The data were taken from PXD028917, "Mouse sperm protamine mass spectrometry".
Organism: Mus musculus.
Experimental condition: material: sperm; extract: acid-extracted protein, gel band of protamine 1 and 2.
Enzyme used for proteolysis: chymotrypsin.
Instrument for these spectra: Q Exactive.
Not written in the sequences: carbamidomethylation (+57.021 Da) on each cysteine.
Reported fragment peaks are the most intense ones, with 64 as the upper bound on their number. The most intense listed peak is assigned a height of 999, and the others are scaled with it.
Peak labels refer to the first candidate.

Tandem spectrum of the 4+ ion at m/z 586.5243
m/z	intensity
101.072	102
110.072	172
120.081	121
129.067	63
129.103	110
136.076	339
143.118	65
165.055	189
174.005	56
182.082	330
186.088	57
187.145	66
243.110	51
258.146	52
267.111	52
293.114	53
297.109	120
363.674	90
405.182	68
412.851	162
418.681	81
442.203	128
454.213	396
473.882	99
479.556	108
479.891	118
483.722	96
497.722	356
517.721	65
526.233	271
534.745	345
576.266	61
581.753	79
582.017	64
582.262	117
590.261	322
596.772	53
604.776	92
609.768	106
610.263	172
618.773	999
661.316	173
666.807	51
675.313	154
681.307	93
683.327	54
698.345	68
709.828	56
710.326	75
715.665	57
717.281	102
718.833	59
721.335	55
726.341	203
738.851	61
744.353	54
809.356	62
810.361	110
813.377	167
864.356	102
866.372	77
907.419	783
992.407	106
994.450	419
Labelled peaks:
* 618.77 = b11^2
* 907.42 = y7
* 454.21 = y7^2
* 497.72 = b8^2
* 136.08 = imm Y
* 182.08 = y1
* 590.26 = b10^2
* 526.23 = b9^2
* 726.34 = int(PERVED)
* 110.07 = imm H
* 610.26 = b11-NH3^2
* 412.85 = b11^3
* 675.31 = b12^2
* 297.11 = y2
* 479.89 = b13^3 M+1
* 582.26 = prec-NH3^4
* 810.36 = y6
* 479.56 = b13^3
* 609.77 = b11-H2O^2
* 101.07 = imm Q
* 581.75 = b10-NH3^2
* 866.37 = b7
* 710.33 = b13-H2O^2 M+1
* 405.18 = b6^2
* 517.72 = b9-NH3^2
* 582.02 = prec-H2O^4
* 809.36 = b6
* 718.83 = b13^2
* 186.09 = int(QG)
* 709.83 = b13-H2O^2
* 721.34 = b19^3
* 258.15 = int(GLS)
* 267.11 = b2
* 666.81 = b12-NH3^2
* 243.11 = int(GQG)
Putative peptide: HEREEQGQGQGLSPERVEDY (confidence 0.99)
Chemical formula: C96H147N31O38
Error: +6.7 ppm
Intensity explained: 66%
Backbone bonds with an ion: 12 of 19
Protein's organism: Mus musculus
Precursor neutral mass: 2342.068 Da
Residues the ladder does not order: H1-E2, R3-Q6, E15-E18